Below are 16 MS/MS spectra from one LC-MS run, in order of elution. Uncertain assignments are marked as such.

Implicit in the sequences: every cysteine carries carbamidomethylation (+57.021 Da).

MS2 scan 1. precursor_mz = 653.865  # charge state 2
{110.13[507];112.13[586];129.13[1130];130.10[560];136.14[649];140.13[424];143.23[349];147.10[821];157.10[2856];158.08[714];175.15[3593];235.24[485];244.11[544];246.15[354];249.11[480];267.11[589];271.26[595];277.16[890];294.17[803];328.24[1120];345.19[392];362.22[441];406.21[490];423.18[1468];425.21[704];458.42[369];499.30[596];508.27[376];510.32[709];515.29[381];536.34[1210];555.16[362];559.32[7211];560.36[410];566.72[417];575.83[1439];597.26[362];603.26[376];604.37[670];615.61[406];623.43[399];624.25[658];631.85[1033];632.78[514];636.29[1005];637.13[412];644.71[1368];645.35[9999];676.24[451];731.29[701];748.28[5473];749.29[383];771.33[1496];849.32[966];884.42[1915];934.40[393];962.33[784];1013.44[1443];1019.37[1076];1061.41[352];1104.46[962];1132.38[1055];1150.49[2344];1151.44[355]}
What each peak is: y1 +R at 175.15; y3 +GL at 345.19; y5 +TL at 559.32; y7 +PD at 771.33; y8 +L at 884.42; y9 +E at 1013.44; y10 +H at 1150.49; y10 2+ at 575.83; b2 +RH at 294.17; b3 +E at 423.18; b4 +L at 536.34; b6 +PD at 748.28; b7 +T at 849.32; b8 +L at 962.33; b9 +G at 1019.37; b10 +L at 1132.38; y1-H2O at 157.10; y3-NH3 at 328.24; b2-NH3 at 277.16; b3-NH3 at 406.21; b6-NH3 at 731.29; a1 at 129.13; a4 at 508.27; a8 at 934.40; a10 at 1104.46; precursor-H2O 2+ at 644.71; imm. H at 110.13; y5 13C at 560.36; b6 13C at 749.29; y10 13C at 1151.44
Potential peptides:
  RHELPDTLGLR | 0.99
Explained intensity: 62%

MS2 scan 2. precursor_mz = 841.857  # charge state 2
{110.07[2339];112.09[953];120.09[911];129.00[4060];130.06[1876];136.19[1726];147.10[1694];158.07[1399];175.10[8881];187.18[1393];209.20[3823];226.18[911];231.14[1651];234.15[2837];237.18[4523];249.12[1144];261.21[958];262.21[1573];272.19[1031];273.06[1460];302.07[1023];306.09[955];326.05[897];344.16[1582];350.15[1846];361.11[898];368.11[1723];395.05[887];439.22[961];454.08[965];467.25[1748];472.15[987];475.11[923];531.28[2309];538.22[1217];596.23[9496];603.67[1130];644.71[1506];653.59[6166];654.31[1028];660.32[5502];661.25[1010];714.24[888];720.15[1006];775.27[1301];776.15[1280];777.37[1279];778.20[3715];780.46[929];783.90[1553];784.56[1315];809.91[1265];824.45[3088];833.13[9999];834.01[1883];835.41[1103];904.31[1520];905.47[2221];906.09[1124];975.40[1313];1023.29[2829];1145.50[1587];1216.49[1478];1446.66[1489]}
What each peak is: y1 +R at 175.10; b2 +ET at 231.14; b3 +H at 368.11; y1-NH3 at 158.07; b3-H2O at 350.15; precursor-H2O 2+ at 833.13; imm. H at 110.07; imm. F at 120.09
Potential peptides:
  ETHFPCNGGM(ox)M(ox)TLR | 0.40

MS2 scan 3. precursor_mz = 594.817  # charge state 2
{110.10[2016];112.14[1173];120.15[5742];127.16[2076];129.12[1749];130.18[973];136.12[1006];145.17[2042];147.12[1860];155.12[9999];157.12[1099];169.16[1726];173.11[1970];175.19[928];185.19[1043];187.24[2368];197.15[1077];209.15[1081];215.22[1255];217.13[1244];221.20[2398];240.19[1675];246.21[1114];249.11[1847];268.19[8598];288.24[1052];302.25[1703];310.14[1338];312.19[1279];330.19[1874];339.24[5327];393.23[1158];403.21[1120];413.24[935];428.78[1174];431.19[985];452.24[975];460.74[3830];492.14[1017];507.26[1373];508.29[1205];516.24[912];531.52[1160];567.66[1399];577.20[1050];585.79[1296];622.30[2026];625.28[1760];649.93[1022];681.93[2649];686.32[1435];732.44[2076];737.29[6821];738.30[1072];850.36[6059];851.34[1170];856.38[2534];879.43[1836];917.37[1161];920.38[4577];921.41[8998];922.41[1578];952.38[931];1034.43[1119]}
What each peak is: y1 +K at 147.12; y7 at 737.29; y8 +L at 850.36; b3 +(pyro)-QQV at 339.24; a8 at 856.38; b4 or y4 at 452.24; precursor-H2O 2+ at 585.79; y7 13C at 738.30; y8 13C at 851.34
Potential peptides:
  (pyro)-QQVLTLAM(ox)SAK | 0.35

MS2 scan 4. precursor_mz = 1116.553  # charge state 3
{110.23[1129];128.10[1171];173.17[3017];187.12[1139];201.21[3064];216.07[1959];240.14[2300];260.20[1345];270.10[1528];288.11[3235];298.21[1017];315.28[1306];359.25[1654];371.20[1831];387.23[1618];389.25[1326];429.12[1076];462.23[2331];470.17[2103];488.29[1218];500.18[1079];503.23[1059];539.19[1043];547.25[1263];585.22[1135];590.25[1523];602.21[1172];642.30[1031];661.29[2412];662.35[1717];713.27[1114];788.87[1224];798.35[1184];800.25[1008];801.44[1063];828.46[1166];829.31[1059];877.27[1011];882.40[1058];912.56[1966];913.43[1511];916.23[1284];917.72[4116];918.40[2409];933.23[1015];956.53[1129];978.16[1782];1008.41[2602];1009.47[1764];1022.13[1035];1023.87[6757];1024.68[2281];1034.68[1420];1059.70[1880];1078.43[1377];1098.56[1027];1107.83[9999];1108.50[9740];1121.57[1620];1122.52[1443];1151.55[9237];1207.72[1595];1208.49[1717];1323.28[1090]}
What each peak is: y2 +LK at 260.20; y4 +AM at 462.23; y5 +Q at 590.25; y6 +A at 661.29; y7 +H at 798.35; y9 +PL at 1008.41; y10 +I at 1121.57; y14 2+ at 788.87; y16 2+ +AW at 917.72; y18 2+ +PD at 1023.87; y20 2+ +PA at 1107.83; y21 2+ +S at 1151.55; y22 2+ +L at 1207.72; b2 +VT at 201.21; b4 +GE at 387.23; b5 +T at 488.29; b6 +N at 602.21; b9 +TDD at 933.23; y20-H2O 2+ at 1098.56; b3-H2O at 240.14; b5-H2O at 470.17; b6-NH3 at 585.22; b8-H2O at 800.25; a2 at 173.17; y15 2+ or y24 3+ at 882.40; y9 13C at 1009.47; y10 13C at 1122.52
Potential peptides:
  VTGETNTDDLSPAPDAWSRPDIPLHAQAMLK with an M+1 precursor | 0.85
  VTGETNTDDLSPAPDAWSRPDIPLHALAM(ox)LK | 0.05
Explained intensity: 53%

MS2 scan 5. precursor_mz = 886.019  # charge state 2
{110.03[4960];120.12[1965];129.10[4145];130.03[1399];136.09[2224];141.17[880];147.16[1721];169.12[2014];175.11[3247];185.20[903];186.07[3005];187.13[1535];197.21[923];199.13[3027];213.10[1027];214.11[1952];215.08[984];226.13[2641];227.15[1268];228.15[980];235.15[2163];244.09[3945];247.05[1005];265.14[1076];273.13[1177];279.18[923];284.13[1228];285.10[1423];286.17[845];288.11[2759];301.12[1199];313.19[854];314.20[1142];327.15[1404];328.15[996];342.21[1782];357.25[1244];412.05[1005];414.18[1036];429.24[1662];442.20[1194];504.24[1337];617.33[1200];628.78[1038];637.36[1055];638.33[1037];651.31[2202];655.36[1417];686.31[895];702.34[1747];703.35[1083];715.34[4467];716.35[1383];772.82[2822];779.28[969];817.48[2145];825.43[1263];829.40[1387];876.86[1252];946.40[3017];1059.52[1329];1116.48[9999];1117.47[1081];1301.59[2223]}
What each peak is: y1 +K at 147.16; y8 at 946.40; y9 +I at 1059.52; y10 +G at 1116.48; y14 2+ at 772.82; y15 2+ +L at 829.40; b3 +LLG at 284.13; b4 +K at 412.05; b6 +GW at 655.36; b8 +GI at 825.43; y1-H2O at 129.10; y6-H2O at 686.31; b6-H2O at 637.36; a2 at 199.13; precursor-H2O 2+ at 876.86; y10 13C at 1117.47
Potential peptides:
  LLGKGWGINQIAM(ox)LLK | 0.99
Explained intensity: 31%

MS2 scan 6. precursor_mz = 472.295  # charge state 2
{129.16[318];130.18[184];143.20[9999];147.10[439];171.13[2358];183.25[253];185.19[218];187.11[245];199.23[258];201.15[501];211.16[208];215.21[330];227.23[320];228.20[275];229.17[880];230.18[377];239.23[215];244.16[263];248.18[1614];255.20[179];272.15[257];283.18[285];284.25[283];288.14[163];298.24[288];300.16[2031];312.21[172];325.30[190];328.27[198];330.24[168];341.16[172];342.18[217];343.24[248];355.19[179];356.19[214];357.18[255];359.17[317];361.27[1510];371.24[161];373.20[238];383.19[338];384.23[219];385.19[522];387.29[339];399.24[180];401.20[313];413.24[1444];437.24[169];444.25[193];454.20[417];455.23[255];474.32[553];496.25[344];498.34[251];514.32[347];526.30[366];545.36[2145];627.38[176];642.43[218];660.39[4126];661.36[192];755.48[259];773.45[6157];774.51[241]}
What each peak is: y1 +K at 147.10; y3 +II at 373.20; y6 +ETG at 660.39; y7 +L at 773.45; y7 2+ at 387.29; b2 +GL at 171.13; b4 +LE at 413.24; y1-H2O at 129.16; y6-H2O at 642.43; y7-H2O at 755.48; b5-H2O at 496.25; a2 at 143.20; y6 13C at 661.36; y7 13C at 774.51
Potential peptides:
  GLLETGIIK | 0.90
Explained intensity: 57%

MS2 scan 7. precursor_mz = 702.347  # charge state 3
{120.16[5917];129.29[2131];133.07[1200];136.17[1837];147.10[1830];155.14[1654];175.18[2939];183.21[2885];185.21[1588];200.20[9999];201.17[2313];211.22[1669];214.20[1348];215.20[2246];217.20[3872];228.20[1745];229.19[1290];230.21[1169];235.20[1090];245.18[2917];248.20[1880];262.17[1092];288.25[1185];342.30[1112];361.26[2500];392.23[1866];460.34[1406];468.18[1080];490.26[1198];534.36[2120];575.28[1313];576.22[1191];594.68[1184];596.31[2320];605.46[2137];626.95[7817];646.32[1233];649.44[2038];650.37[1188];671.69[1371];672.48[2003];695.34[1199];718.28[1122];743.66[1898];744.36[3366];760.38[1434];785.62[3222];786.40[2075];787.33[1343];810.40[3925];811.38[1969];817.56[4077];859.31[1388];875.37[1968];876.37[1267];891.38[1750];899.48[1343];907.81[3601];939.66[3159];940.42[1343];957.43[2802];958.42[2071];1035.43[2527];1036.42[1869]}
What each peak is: y1 +K at 147.10; y2 +T at 248.20; y3 +I at 361.26; y4 +V at 460.34; y5 2+ +D at 288.25; y6 +A at 646.32; y7 +N at 760.38; y8 +D at 875.37; y9 +C at 1035.43; b6 at 596.31; b7 +V at 695.34; b8 +D at 810.40; b9 +F at 957.43; y5 or y10 2+ at 575.28; imm. F at 120.16; b8 13C at 811.38; y8 13C at 876.37; b9 13C at 958.42; y9 13C at 1036.42
Potential peptides:
  QPDAALVDFLCDNADVITK | 0.99
Explained intensity: 29%

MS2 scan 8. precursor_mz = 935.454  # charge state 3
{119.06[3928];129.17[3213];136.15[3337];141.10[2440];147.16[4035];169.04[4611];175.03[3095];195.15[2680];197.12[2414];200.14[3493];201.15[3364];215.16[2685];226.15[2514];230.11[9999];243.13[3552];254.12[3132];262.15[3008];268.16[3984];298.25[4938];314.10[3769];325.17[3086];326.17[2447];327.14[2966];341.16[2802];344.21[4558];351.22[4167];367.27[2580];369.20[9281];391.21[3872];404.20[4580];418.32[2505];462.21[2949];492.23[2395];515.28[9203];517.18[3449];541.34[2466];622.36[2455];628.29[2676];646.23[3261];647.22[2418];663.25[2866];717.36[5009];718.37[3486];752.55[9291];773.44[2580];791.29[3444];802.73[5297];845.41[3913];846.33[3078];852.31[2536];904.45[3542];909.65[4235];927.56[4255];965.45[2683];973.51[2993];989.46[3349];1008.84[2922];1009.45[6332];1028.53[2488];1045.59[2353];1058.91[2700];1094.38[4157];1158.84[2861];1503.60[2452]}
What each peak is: none
Potential peptides: unknown

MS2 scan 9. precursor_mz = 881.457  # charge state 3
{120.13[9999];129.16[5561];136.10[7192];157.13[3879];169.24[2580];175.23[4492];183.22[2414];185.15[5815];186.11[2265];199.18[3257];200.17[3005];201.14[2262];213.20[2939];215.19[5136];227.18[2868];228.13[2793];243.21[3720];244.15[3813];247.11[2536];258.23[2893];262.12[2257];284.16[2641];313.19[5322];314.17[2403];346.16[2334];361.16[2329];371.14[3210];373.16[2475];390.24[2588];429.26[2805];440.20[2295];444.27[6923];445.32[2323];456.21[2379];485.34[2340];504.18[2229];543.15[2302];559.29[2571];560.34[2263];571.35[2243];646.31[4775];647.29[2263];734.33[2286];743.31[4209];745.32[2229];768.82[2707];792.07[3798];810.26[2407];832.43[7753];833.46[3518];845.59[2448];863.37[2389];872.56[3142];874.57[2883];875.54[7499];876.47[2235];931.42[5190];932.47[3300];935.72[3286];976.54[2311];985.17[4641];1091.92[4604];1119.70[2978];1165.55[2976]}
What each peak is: y1 +R at 175.23; y4 +GVI at 444.27; y5 +D at 559.29; y6 +S at 646.31; y7 +V at 745.32; y7 2+ at 373.16; y8 +S at 832.43; y9 +V at 931.42; y15 2+ at 792.07; y18 2+ +SEA at 935.72; y19 2+ +V at 985.17; y21 2+ +NV at 1091.92; y22 2+ +F at 1165.55; b2 +IA at 185.15; b3 +Q at 313.19; a2 or y1-H2O at 157.13; imm. F at 120.13; y4 13C at 445.32; y6 13C at 647.29; y8 13C at 833.46; y9 13C at 932.47
Potential peptides:
  IAQFNVVSEAHNEGTIVSVSDGVIR with an M+1 precursor | 0.90
Explained intensity: 42%

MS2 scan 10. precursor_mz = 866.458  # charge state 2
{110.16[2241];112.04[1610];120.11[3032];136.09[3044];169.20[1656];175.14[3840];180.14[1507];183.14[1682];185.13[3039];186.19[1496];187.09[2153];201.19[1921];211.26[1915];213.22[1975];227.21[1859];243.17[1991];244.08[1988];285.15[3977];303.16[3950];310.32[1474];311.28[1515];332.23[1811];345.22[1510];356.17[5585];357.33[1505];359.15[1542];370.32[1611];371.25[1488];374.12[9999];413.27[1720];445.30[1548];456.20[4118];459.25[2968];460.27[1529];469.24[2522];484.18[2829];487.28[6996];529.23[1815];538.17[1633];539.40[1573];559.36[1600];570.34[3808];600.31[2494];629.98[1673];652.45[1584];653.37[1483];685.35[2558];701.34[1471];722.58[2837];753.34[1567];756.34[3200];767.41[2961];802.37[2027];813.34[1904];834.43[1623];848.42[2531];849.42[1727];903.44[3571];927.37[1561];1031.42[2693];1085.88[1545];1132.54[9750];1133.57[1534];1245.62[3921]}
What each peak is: y1 +R at 175.14; y3 +GA at 303.16; y4 +A at 374.12; y5 +L at 487.28; y6 +L at 600.31; y8 +GV at 756.34; b11 at 1132.54; b12 +L at 1245.62; y3-H2O at 285.15; y4-H2O at 356.17; y5-H2O at 469.24; imm. Y at 136.09; y4-H2O 13C at 357.33
Potential peptides:
  AYYSPAPEPGVLLAGAR | 0.90
Explained intensity: 37%

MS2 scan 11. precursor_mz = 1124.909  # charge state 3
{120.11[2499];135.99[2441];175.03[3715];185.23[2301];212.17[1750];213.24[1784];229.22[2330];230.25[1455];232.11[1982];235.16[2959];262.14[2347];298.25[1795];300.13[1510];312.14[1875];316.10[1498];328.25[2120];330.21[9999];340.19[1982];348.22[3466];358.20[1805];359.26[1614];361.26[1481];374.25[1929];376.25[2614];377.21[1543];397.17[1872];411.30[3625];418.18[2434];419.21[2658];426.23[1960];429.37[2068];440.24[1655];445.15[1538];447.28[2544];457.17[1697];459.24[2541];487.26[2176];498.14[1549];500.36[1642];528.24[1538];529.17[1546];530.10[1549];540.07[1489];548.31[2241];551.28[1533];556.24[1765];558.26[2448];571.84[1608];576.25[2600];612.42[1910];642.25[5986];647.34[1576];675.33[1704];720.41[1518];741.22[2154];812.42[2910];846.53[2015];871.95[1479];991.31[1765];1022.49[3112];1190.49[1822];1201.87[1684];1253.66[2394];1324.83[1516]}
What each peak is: y1 +R at 175.03; y2 +G at 232.11; y3 +E at 361.26; y4 +G at 418.18; y6 +SH at 642.25; y7 +V at 741.22; y8 +A at 812.42; b2 +FS at 235.16; b3 +L at 348.22; b4 +V at 447.28; b5 +E at 576.25; b6 +V at 675.33; b3-H2O at 330.21; b5-H2O at 558.26; a4 at 419.21; a5 at 548.31; a6 at 647.34; imm. F at 120.11
Potential peptides:
  FSLVEVTQSPSLLLQGM(ox)VGSQM(ox)PVAVSHGEGR | 0.90
Explained intensity: 39%

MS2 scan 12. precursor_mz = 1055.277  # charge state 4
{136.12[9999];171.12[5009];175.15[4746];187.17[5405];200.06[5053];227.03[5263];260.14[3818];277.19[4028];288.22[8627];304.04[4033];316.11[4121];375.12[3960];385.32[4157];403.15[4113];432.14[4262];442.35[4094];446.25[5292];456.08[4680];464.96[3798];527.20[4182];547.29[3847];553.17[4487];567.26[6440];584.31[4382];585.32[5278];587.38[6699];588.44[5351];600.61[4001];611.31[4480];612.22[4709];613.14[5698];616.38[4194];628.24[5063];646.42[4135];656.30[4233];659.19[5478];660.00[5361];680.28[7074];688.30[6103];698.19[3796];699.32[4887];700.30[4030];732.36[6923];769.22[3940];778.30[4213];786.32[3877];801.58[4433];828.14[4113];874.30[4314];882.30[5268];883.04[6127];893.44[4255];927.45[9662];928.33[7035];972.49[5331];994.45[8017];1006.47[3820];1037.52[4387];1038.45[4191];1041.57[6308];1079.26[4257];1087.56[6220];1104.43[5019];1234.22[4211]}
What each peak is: y1 +R at 175.15; y2 +L at 288.22; y3 +D at 403.15; b10 at 1104.43; a3 at 316.11; imm. Y at 136.12
Potential peptides:
  M(ox)PVGCIETLSASLSRQLTVDYDYVWFVPSGAVKEDLR | 0.90
Explained intensity: 11%

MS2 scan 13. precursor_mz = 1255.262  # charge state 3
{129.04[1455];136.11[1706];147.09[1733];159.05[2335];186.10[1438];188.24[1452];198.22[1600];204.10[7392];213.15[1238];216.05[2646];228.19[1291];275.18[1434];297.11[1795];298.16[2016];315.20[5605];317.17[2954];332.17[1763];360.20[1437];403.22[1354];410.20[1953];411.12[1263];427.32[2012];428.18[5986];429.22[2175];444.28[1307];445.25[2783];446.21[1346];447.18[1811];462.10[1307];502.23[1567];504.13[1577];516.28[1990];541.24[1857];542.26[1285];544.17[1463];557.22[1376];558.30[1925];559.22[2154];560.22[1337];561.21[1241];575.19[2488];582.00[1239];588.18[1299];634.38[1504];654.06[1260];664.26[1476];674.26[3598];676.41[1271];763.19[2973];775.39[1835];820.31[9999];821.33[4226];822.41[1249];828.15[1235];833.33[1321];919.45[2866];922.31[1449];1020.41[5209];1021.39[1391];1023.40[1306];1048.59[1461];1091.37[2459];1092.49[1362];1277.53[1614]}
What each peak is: y1 +K at 147.09; y2 +G at 204.10; y3 +I at 317.17; y4 +Q at 445.25; y5 +A at 516.28; y6 +C at 676.41; y7 +S at 763.19; y8 +G at 820.31; y9 +V at 919.45; y10 +T at 1020.41; y11 +A at 1091.37; y12 +W at 1277.53; b2 +NT at 216.05; b3 +V at 315.20; b4 +L at 428.18; b5 +M(ox) at 575.19; b8 +PSY at 922.31; y1-H2O at 129.04; y2-H2O at 186.10; b3-H2O at 297.11; b4-H2O at 410.20; b5-H2O at 557.22; imm. Y at 136.11; imm. W at 159.05; b4 13C at 429.22; y8 13C at 821.33; y11 13C at 1092.49
Potential peptides:
  NTVLM(ox)PSYVNIGAYVDEGTMVDTWATVGSCAQIGK | 0.65
  NTVLM(ox)PSYVNIGAFVDEGTM(ox)VDTWATVGSCAQIGK | 0.25

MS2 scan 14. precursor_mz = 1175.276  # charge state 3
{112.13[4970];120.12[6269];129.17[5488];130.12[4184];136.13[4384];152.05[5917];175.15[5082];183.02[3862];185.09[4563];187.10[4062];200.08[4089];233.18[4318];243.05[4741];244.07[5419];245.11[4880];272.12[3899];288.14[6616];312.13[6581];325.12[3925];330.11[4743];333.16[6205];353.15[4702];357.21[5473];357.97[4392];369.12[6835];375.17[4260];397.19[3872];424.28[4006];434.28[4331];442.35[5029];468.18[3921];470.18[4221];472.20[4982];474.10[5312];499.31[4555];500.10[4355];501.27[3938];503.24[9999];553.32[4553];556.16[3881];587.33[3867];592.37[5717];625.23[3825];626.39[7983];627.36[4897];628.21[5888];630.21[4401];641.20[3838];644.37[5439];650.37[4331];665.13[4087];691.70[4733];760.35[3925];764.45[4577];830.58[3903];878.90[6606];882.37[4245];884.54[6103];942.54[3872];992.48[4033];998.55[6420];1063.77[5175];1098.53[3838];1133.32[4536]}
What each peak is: y1 +R at 175.15; y2 +P at 272.12; b19 2+ at 1098.53; a1 at 120.12
Potential peptides:
  M(ox)QPELIDVLIVEDENELAQLHAELIDKHPR | 0.50

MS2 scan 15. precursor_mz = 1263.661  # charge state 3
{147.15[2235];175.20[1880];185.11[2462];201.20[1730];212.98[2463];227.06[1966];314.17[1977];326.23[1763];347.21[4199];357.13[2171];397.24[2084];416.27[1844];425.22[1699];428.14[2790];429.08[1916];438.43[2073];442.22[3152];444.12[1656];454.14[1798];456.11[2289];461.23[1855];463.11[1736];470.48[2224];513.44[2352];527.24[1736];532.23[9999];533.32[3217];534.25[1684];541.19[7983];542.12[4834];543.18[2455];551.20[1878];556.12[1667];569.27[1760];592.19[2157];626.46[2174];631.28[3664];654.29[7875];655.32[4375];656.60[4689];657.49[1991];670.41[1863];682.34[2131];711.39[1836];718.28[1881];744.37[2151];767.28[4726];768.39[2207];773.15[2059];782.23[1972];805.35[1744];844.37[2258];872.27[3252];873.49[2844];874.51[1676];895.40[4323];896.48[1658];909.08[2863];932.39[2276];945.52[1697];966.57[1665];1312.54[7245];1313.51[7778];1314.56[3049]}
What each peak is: y1 +R at 175.20; y3 2+ +LL at 201.20; y9 at 945.52; y11 2+ +RC at 631.28; b2 +IL at 227.06; b6 at 513.44; b13 2+ at 682.34; y6 or b7 at 626.46
Potential peptides:
  ILAAGSLRAVWQPLMACFQAETIRCDFGPAGLLR | 0.45

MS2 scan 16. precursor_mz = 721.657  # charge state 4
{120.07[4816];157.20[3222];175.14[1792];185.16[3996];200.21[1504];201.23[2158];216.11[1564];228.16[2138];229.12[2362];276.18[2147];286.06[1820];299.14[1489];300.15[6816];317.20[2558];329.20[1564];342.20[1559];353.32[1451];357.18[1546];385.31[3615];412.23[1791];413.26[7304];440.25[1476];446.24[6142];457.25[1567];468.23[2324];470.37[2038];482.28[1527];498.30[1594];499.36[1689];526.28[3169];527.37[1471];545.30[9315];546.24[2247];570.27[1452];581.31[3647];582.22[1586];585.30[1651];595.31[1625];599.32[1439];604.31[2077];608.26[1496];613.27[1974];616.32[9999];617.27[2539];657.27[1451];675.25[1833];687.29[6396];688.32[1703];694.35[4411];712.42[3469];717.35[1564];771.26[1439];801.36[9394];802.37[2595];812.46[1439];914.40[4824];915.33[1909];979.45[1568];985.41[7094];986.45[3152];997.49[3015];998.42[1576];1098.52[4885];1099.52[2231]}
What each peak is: y1 +R at 175.14; y3 +AA at 317.20; y4 +E at 446.24; y5 +V at 545.30; y6 +A at 616.32; y7 +A at 687.29; y8 +N at 801.36; y9 +L at 914.40; b2 +IA at 185.16; b3 +D at 300.15; b4 +I at 413.26; b5 +I at 526.28; b6 +S at 613.27; b7 +V at 712.42; b10 +IDG at 997.49; y2-H2O at 228.16; y2-NH3 at 229.12; y3-H2O at 299.14; y6-NH3 at 599.32; b6-H2O at 595.31; b7-H2O at 694.35; b10-H2O at 979.45; a2 at 157.20; a5 at 498.30; a6 at 585.30; y10 or b19 2+ at 985.41; y11 or b21 2+ at 1098.52; imm. F at 120.07; b5 13C at 527.37; y5 13C at 546.24; y6 13C at 617.27; y7 13C at 688.32; y8 13C at 802.37; y9 13C at 915.33; b10 13C at 998.42
Potential peptides:
  IADIISVIDGIAFQTNILALNAAVEAAR with an M+1 precursor | 0.90
Explained intensity: 71%

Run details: The protein sample was treated with trypsin for digestion. Measured on Orbitrap Fusion Lumos. Fragment masses are of low resolution, good to about 0.5 m/z.